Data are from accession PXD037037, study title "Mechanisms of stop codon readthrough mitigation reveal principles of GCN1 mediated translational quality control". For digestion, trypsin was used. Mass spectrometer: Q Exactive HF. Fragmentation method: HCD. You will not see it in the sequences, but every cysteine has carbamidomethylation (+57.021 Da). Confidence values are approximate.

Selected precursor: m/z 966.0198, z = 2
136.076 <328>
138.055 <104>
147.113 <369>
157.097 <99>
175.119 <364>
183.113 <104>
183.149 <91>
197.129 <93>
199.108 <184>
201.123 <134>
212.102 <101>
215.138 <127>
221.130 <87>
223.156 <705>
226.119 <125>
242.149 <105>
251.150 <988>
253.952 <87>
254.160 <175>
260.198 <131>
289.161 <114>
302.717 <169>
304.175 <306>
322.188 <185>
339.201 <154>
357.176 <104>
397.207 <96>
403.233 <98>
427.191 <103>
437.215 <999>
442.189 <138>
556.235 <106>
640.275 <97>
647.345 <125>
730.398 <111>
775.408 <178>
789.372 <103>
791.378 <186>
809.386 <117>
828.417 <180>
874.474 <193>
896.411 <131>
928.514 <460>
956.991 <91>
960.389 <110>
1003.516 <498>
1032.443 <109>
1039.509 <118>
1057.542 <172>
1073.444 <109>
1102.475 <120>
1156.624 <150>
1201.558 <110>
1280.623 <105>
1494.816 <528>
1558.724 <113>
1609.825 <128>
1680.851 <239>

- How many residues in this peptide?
  It has 17 residues.

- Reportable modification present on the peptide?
  Nope.

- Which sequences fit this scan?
  HLADPLQVEPTENNLLK
Est. probability: 0.99
Close rivals: n/a

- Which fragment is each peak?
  {"y1": 147.113, "internal PT": 199.108, "a2": 223.156, "internal LQ": 242.149, "b2": 251.150, "y2": 260.198, "b3-H2O": 304.175, "b3": 322.188, "internal PLQ": 339.201, "internal QVE": 357.176, "internal LADP": 397.207, "b4": 437.215, "internal PTENN": 556.235, "b6": 647.345, "y6": 730.398, "b7": 775.408, "b8": 874.474, "y8": 928.514, "b9": 1003.516, "y9": 1057.542, "y10": 1156.624, "y13": 1494.816, "b14": 1558.724, "y14": 1609.825, "y15": 1680.851}

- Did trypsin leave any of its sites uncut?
  Missed cleavages: none.

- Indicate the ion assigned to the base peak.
  The ion observed at m/z 437.215 is b4. It represents the first 4 residues (HLAD), charge 1+.

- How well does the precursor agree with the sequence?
  Compared with the calculated m/z (966.0153), the error amounts to +4.7 ppm.